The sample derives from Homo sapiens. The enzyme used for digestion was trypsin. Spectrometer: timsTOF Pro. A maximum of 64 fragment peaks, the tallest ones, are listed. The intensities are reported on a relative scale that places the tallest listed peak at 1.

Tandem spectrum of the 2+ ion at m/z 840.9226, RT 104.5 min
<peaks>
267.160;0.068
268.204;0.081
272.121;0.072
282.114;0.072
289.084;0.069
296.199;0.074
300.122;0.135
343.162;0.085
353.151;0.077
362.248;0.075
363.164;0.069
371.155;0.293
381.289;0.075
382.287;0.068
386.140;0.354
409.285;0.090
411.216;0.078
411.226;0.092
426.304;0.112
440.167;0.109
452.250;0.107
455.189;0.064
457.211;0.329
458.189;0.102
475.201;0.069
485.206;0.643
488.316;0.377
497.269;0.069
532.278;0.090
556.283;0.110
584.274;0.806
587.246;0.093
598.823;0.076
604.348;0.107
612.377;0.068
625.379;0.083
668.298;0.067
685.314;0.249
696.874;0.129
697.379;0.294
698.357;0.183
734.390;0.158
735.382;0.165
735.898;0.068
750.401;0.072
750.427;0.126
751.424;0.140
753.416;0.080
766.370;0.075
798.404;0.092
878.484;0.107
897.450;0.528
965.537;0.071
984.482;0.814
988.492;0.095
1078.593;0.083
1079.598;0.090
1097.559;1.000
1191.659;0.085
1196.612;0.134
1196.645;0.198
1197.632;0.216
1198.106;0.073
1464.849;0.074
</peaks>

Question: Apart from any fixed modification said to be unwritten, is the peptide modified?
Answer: Yes. On the peptide: acetylation on the N-terminus.

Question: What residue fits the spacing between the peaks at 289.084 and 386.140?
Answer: Observed difference: 97.056. Matching residue: proline (P). Residue mass: 97.053.

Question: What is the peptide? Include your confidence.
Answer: {"(+42.01)-MDPVVLSYMDSLLR": "99%"}

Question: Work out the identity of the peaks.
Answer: 289.084 -> b2, 296.199 -> int(PVV), 386.140 -> b3, 411.226 -> int(DPVV), 457.211 -> a4, 485.206 -> b4, 488.316 -> y4, 556.283 -> a5, 584.274 -> b5, 598.823 -> y10²⁺, 696.874 -> y12²⁺, 734.390 -> y6, 766.370 -> b7-H2O, 897.450 -> y7, 984.482 -> y8, 1097.559 -> y9, 1196.645 -> y10

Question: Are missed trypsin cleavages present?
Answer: None present.